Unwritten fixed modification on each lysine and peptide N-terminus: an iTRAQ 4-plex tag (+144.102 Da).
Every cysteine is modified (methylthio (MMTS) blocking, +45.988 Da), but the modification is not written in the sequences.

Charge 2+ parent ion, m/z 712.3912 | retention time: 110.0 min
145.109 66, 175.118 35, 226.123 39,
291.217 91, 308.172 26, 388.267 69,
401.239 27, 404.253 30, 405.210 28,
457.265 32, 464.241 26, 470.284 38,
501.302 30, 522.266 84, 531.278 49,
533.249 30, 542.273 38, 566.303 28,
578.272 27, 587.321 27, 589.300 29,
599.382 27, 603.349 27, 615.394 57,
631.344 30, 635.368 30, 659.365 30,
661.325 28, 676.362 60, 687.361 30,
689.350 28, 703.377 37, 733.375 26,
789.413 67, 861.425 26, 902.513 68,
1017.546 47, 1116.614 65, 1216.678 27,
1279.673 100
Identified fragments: y1 at 175.12, y6 at 676.36, y8 at 902.51, y9 at 1017.55, y10 at 1116.61, b1 at 308.17, b3 at 522.27, cleaved tag at 145.11
Likeliest peptide: YVDLIVTEATR
Confidence: 0.99
Formula: C61[13C]3H106N15[15N]O20
Monoisotopic mass: 1422.7840 Da
Precursor mass error: -11.4 ppm
Intensity explained: 27%
Backbone bonds with an ion: 5 of 10
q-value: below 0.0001
Protein: Lysine--tRNA ligase (lysS, A0A2W1K6D1)
Residues: 161-171
Order taken from the database: V6-T10

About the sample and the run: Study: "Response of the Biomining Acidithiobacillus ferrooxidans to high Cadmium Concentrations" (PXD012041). The material is from Acidithiobacillus ferrooxidans ATCC 53993. Conditions of this sample: strain: ATCC 53993; material: cells; itraq mix: control (114), adapted to 100 mM CdSO4 (115), 60 min shock in 75 mM CdSO4 (116). Digested with trypsin. For these measurements the instrument was TripleTOF 5600.